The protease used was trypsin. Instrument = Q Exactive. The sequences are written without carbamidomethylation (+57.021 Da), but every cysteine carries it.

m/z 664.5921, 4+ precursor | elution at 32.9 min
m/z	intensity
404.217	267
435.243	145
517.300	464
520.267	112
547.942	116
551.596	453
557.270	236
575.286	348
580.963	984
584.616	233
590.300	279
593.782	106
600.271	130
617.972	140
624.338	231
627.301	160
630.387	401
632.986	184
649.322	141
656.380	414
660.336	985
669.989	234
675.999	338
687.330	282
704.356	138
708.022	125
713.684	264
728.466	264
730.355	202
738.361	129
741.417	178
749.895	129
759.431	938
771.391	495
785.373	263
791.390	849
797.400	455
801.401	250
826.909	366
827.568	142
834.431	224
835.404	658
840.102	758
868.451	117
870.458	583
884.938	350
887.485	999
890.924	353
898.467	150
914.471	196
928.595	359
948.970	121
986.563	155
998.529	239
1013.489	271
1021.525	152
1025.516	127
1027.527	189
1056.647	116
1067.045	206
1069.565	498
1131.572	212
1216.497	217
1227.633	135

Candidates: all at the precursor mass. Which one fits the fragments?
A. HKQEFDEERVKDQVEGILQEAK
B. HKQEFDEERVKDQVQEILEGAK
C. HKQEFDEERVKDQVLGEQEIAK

B fits best.

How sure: high, 99%
Fragment assignments: 404.217 [y4] | 517.300 [y5 +L] | 630.387 [y6 +I] | 759.431 [y7 +E] | 887.485 [y8 +Q] | 986.563 [y9 +V] | 624.338 [y16 3+] | 1067.045 [y18 2+ +FD] | 1131.572 [y19 2+ +E] | 797.400 [y20 3+ +Q] | 840.102 [y21 3+ +K] | 785.373 [b6] | 600.271 [b9 2+ +EER] | 835.404 [b13 2+] | 557.270 [b13 3+] | 884.938 [b14 2+ +V] | 590.300 [b14 3+] | 948.970 [b15 2+ +Q] | 632.986 [b15 3+] | 1013.489 [b16 2+ +E] | 675.999 [b16 3+] | 713.684 [b17 3+ +I] | 741.417 [y7-H2O] | 870.458 [y8-NH3] | 435.243 [y8-H2O 2+] | 660.336 [p-NH3 4+]